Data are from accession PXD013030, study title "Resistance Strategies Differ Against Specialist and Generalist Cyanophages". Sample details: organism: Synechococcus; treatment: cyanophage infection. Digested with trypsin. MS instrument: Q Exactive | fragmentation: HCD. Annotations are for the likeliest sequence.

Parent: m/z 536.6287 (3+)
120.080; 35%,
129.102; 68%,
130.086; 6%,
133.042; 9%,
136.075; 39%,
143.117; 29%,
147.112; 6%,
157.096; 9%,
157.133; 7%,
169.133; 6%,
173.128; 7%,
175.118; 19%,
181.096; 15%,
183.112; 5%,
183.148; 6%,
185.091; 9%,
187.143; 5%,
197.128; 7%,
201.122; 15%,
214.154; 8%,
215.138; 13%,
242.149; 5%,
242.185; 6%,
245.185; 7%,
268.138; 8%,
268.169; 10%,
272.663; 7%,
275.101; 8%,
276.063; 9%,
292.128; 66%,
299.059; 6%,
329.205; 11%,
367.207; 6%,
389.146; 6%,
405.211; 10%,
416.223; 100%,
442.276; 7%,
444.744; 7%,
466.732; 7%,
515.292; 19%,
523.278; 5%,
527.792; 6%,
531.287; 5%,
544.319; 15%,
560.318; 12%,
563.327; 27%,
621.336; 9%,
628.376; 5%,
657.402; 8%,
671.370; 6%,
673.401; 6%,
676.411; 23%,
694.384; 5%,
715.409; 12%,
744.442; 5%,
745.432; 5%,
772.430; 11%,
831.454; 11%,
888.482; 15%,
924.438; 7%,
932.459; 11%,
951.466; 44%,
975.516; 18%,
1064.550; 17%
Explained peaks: y1 +R at 175.118, y4 +PSG at 416.223, y5 +K at 544.319, y5(2+) at 272.663, y6 +L at 657.402, y6(2+) at 329.205, y7 +D at 772.430, y8 +C(+57.02) at 932.459, y8(2+) at 466.732, y9(2+) +I at 523.278, y11(2+) +PV at 621.336, b2 +(-17.03)-QR at 268.138, b3 +V at 367.207, b5 +PV at 563.327, b6 +I at 676.411, b8 +C(+57.02)D at 951.466, b9 +L at 1064.550, int IC(+57.02)D at 389.146, imm C(cam) at 133.042
Putative IDs:
1. (-17.03)-QRVPVIC(+57.02)DLKPSGR, high
Mods: cyclisation to pyroglutamate on the N-terminus and carbamidomethylation on C7
Molecular formula: C69H118N22O20S
Mass error: +1.8 ppm
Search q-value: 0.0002
Measured neutral mass: 1606.864 Da